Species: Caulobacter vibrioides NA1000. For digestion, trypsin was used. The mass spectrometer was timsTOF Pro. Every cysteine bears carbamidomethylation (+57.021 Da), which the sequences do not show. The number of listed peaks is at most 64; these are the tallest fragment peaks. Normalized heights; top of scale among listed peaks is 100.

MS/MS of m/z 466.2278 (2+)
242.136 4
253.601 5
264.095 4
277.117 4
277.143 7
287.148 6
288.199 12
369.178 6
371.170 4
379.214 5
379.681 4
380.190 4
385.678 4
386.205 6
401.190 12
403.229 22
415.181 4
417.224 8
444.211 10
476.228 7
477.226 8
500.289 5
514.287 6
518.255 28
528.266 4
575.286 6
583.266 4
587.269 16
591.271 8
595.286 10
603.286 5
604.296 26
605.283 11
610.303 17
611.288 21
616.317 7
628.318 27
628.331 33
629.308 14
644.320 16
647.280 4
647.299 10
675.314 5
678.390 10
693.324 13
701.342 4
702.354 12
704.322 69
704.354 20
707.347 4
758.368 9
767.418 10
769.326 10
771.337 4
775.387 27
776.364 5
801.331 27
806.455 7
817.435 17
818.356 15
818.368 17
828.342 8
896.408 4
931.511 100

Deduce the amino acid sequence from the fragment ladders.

Precursor neutral mass is 930.441 Da (m/z 466.2278, charge state 2+).

y series, C-terminal residue first, counted from water plus a proton (19.018):
y? 403.229: +384.211 = an unread stretch
y? 518.255: +115.026 = D
y? 647.299: +129.044 = E
y? 704.322: +57.023 = G
y? 818.368: +114.046 = N
Difference between MH+ and the last y ion: 113.08 = L/I

What the steps support is LNGED[gap 384.211]; they leave the rest open. Leu and Ile weigh the same, so both are written L.

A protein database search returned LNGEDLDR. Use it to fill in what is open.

384.211 = LDR (calculated 384.212)
Whole peptide: calculated 930.441 Da, measured 930.441.

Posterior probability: 0.99
Marked peaks:
386.205 y(3)-NH3
403.229 y(3)
415.181 GEDL internal
518.255 y(4)
647.299 y(5)
704.322 y(6)
801.331 y(7)-NH3
818.368 y(7)